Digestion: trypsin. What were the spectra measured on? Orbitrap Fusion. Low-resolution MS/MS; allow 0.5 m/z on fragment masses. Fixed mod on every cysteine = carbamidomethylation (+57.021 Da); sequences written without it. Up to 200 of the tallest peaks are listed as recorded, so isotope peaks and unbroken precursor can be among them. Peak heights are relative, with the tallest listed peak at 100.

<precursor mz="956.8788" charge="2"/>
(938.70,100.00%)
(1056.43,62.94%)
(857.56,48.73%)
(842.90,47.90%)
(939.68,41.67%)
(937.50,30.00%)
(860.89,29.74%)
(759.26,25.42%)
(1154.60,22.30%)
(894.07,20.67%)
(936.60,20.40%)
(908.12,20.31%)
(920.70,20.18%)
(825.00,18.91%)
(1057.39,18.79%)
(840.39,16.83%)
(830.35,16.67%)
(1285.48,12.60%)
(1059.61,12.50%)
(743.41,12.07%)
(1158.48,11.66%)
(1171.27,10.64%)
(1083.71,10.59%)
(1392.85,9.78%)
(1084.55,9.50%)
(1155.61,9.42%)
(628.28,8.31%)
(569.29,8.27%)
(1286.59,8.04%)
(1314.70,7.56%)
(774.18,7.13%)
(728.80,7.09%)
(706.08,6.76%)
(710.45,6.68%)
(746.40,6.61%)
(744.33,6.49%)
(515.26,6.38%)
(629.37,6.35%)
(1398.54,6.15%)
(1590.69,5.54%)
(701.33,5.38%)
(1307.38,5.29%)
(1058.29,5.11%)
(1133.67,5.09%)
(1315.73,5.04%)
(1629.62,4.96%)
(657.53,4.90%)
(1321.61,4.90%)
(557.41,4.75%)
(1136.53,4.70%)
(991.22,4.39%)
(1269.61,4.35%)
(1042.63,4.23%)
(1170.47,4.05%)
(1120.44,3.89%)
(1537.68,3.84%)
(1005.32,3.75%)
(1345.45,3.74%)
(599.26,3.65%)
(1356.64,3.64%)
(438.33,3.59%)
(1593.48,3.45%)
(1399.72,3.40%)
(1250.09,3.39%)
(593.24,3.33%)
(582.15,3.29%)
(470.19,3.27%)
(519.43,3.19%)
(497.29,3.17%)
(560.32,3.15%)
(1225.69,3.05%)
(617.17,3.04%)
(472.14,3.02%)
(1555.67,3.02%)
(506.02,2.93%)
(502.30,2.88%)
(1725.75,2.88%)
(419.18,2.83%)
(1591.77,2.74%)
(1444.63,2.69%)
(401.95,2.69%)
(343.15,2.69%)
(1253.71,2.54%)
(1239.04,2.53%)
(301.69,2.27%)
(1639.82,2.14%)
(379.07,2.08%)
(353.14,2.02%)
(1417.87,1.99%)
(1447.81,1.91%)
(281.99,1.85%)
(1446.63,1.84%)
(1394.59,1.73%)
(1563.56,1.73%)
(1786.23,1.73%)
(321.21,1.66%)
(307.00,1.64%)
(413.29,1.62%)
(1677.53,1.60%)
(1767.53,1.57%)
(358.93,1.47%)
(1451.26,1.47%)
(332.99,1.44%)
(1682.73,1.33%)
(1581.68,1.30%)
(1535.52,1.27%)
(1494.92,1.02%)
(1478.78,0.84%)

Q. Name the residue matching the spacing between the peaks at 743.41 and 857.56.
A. Difference 114.15, in line with asparagine (N) (residue mass 114.04).

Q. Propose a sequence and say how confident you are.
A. VIACAIDNPEACEM[Oxidation]CSG, firm

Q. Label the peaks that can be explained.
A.
470.19,y4
497.29,b5-H2O
515.26,b5
599.26,y5
628.28,b6
743.41,b7
744.33,b7 isotope
759.26,y6
830.35,y7
840.39,b8-NH3
857.56,b8
936.60,b9-H2O
937.50,b9-NH3
1056.43,y9
1057.39,y9 isotope
1083.71,b10
1136.53,b11-H2O
1154.60,b11
1155.61,b11 isotope
1170.47,y10
1285.48,y11
1286.59,y11 isotope
1314.70,b12
1315.73,b12 isotope
1398.54,y12
1399.72,y12 isotope
1590.69,b14
1591.77,b14 isotope
1629.62,y14

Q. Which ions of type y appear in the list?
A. y4, y5, y6, y7, y9, y10, y11, y12 and y14.